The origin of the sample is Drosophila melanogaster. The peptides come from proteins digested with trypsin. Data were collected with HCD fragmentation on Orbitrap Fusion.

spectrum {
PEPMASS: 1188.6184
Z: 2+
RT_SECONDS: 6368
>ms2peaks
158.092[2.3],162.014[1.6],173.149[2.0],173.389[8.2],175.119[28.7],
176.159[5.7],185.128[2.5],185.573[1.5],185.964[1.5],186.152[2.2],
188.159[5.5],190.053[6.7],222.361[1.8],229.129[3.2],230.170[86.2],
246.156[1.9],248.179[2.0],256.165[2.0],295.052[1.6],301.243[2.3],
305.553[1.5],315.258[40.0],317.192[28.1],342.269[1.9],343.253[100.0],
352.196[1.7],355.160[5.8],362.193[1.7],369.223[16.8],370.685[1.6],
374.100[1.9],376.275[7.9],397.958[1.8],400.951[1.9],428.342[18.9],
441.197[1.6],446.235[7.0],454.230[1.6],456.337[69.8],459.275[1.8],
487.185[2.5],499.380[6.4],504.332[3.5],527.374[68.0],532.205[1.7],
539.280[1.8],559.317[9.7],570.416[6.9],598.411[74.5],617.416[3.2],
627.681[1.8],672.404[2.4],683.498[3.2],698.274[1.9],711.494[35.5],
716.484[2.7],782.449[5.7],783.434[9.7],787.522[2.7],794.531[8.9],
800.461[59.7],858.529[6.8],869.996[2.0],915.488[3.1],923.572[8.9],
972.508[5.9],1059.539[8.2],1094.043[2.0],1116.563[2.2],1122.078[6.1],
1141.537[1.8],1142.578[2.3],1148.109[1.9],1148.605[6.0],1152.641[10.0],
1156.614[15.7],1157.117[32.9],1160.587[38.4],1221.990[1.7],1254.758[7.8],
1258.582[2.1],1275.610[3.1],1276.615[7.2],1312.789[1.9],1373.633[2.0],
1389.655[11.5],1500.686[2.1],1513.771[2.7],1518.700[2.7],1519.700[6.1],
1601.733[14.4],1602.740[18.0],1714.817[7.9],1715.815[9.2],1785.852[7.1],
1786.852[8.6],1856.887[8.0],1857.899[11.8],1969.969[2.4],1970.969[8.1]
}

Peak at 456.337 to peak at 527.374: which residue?
The spacing comes out at 71.037. That corresponds to alanine (A), residue mass 71.037.

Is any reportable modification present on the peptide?
Yes. To report: a TMT 6/10/11-plex tag on the N-terminus and oxidation on M6.

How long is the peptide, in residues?
The peptide has 20 residues.

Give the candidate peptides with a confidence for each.
1. (tmt)-LIAALM(ox)ENDTSGDQLLEAAR: 99%

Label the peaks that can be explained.
175.119 y1
246.156 y2
317.192 y3
446.235 y4
559.317 y5
672.404 y6
800.461 y7
915.488 y8
972.508 y9
1059.539 y10
1160.587 y11
1275.610 y12
1389.655 y13
1518.700 y14
343.253 b1
456.337 b2
527.374 b3
598.411 b4
711.494 b5
858.529 b6
158.092 y1-NH3
229.129 y2-NH3
782.449 y7-H2O
783.434 y7-NH3
1142.578 y11-H2O
1258.582 y12-NH3
1500.686 y14-H2O
1601.733 y15-CH4SO
1714.817 y16-CH4SO
1785.852 y17-CH4SO
1856.887 y18-CH4SO
1969.969 y19-CH4SO
794.531 b6-CH4SO
923.572 b7-CH4SO
1152.641 b9-CH4SO
315.258 a1
428.342 a2
499.380 a3
570.416 a4
683.498 a5
1156.614 precursor-CH4SO++
185.128 int IA
256.165 int IAA
230.170 cleaved tag
1157.117 precursor-CH4SO++ 13C
1602.740 y15-CH4SO 13C
1715.815 y16-CH4SO 13C
1786.852 y17-CH4SO 13C
1857.899 y18-CH4SO 13C

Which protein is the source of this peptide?
Rhea, isoform B (rhea, Q9VSL8), residues 610 to 629.

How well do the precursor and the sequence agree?
Against the calculated m/z of 1188.6175, the error is +0.7 ppm.

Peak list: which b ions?
b1, b2, b3, b4, b5 and b6.